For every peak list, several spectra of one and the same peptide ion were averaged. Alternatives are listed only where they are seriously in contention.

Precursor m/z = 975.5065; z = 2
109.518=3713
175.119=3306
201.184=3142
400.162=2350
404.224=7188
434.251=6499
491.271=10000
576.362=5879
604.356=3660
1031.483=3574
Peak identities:
175.119 → y_1
404.224 → y_3
1031.483 → y_9
434.251 → b_1
491.271 → b_2
604.356 → b_3
576.362 → a_3
400.162 → internal PMGN
Proposed peptide: [+304.2054]-EGLPAFPMGNIDQTR
Estimated confidence: 90%
Calculated monoisotopic mass: 1948.9984 Da; Matched intensity: 86%; Taxon: Arabidopsis thaliana; Order taken from the database: P4-F6, P7-D12, Q13-T14

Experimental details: The sample analysed here came from Arabidopsis thaliana. How were the ions fragmented? By HCD.